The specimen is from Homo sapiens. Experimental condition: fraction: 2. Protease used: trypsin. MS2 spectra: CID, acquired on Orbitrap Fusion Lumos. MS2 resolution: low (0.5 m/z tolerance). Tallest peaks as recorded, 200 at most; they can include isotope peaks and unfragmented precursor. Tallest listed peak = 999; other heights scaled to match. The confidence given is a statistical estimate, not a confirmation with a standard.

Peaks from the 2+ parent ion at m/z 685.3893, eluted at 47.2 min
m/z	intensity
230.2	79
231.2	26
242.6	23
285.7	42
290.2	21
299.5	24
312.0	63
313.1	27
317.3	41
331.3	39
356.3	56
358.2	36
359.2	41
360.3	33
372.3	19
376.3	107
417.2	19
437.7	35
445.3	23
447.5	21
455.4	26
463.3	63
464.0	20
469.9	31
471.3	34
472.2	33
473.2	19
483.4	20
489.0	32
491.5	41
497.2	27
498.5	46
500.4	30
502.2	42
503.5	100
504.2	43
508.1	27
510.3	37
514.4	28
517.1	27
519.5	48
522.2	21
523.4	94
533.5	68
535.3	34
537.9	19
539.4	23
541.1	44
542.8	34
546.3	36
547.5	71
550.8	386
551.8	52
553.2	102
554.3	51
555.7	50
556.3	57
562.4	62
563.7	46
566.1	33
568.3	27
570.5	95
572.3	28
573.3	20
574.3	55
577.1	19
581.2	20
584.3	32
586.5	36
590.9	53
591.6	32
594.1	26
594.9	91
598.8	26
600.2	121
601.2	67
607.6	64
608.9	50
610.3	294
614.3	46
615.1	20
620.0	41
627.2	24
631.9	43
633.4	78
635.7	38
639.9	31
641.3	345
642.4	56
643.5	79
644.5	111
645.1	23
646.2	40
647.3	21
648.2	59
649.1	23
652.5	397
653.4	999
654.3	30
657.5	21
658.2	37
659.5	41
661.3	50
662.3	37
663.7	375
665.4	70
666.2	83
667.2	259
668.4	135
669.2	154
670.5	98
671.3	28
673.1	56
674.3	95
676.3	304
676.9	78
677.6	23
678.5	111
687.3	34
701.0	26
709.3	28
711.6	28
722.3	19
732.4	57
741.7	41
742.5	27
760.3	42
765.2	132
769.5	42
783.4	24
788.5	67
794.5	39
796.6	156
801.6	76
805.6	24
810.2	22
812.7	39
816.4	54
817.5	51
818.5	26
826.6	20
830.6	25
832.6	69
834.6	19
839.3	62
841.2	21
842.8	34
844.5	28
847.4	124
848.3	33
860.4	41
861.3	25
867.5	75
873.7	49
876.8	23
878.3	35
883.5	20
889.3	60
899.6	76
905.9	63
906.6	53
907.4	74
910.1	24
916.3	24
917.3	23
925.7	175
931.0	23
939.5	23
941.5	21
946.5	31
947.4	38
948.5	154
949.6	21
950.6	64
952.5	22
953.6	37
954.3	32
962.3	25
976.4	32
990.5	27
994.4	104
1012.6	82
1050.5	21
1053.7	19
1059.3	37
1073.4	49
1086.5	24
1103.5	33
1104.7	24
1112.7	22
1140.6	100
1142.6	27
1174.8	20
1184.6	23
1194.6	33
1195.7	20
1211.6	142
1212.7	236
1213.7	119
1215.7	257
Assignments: 376.3: y1; 523.4: y2; 610.3: y3; 796.6: y5; 925.7: y6; 317.3: b1; 445.3: b2; 574.3: b3; 661.3: b4; 760.3: b5; 847.4: b6; 994.4: b7; 556.3: b3-H2O; 676.3: parent-H2O(2+); 848.3: b6+i
Leading candidate: [+229.1629]-SQESVSFK[+229.1629] 99%
Modifications: a TMT 6/10/11-plex tag on the N-terminus and a TMT 6/10/11-plex tag on K8 | Monoisotopic mass: 1368.7655 Da | Precursor error: -1.0 ppm | Explained intensity: 13% | From protein: Zinc finger protein 33A (ZNF33A, Q06730) | Protein's organism: Homo sapiens